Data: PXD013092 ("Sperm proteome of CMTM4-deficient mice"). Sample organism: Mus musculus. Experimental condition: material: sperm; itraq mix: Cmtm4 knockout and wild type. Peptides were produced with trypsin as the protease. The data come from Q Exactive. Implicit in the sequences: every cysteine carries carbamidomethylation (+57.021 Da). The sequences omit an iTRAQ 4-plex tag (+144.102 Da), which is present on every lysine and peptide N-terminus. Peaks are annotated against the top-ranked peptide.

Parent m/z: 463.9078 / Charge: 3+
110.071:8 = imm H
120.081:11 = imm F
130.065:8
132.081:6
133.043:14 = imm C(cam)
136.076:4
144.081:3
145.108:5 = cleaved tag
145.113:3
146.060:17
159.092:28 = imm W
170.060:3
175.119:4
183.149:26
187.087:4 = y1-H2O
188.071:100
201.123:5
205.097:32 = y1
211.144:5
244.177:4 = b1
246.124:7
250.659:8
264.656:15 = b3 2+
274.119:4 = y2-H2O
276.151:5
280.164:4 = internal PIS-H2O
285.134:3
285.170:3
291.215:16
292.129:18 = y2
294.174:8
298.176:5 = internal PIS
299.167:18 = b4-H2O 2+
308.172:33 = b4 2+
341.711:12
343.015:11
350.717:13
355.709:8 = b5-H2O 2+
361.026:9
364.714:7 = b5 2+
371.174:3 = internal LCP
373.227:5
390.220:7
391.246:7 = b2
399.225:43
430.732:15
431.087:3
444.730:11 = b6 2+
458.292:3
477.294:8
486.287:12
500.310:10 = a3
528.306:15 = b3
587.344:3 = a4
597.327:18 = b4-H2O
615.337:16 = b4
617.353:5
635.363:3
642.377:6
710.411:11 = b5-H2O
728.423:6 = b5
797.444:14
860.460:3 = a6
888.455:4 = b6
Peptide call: VFHSLCPISW (99%)
Molecular formula: C63[13C]3H96N15[15N]O15S
Calculated monoisotopic mass: 1388.7033 Da
Share of listed intensity explained: 45%
Backbone bonds with an ion: 8 of 9
Organism: Mus musculus
Neutral mass: 1388.702 Da
Cleavage: one end was not made by the enzyme
Order not fixed by the main ion series: P7-I8